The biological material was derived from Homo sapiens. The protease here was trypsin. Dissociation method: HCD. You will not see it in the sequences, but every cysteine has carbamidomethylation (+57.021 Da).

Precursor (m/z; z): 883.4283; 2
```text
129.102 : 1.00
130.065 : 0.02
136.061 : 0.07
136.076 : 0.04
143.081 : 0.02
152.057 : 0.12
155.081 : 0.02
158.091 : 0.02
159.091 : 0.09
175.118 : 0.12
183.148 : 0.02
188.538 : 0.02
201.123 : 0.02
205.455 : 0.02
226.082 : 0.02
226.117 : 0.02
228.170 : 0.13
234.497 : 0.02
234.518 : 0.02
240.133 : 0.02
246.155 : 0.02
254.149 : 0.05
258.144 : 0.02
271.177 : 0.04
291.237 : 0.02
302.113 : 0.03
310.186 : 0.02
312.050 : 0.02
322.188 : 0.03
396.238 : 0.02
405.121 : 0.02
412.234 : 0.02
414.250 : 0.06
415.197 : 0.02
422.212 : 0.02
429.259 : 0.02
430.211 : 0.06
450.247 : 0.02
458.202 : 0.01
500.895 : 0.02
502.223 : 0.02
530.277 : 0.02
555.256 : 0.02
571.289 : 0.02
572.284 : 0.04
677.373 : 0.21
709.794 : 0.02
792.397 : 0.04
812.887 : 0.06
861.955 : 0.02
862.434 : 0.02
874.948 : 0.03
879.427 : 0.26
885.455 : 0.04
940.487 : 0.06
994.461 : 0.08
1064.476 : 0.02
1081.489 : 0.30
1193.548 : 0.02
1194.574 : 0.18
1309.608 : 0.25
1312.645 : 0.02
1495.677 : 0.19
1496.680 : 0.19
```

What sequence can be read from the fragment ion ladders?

Neutral precursor mass: 1764.842 Da, from m/z 883.4283 at charge 2+.

y series, C-terminal residue first, counted from water plus a proton (19.018):
y1 175.118: +156.100 = R
y2 322.188: +147.070 = F
y3 450.247: +128.059 = Q
y5 677.373: +227.126 = a gap, perhaps A + R, or L/I + N, or Q + V
y6 792.397: +115.024 = D
y7 879.427: +87.030 = S
y8 994.461: +115.034 = D
y9 1081.489: +87.028 = S
y10 1194.574: +113.085 = L/I
y11 1309.608: +115.034 = D
y12 1495.677: +186.069 = W
MH+ exceeds the last y ion by 270.17, corresponding to a gap (residues unknown)

b series read N-terminus first; origin at a proton (1.007):
b? 143.081: +142.074 = possibly A + A
b? 271.177: +128.096 = K
b? 572.284: +301.107 = a gap, perhaps D + W

Reading, N- to C-terminus: [142.074 Da]KWDLSDSD[227.126 Da]QFR (unresolved stretches are given as masses). Each L may be isoleucine.

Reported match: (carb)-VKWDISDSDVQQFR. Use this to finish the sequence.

142.074 = (carb)-V (calculated 142.074)
227.126 = VQ (calculated 227.127)
Whole peptide: calculated 1764.843 Da, measured 1764.842.

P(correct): 0.99
Annotation: b1+ (143.081) | y1-NH3+ (158.091) | imm. W (159.091) | y1+ (175.118) | IS internal (201.123) | b2-NH3+ (254.149) | b2+ (271.177) | WD internal (302.113) | y2+ (322.188) | WDI internal (415.197) | a3+ (429.259) | KWD internal (430.211) | y3+ (450.247) | b4-NH3+ (555.256) | b4+ (572.284) | y5+ (677.373) | y6+ (792.397) | y7+ (879.427) | y8+ (994.461) | y9-NH3+ (1064.476) | y9+ (1081.489) | y10+ (1194.574) | y11+ (1309.608) | y12+ (1495.677) | y12+ M+1 (1496.680)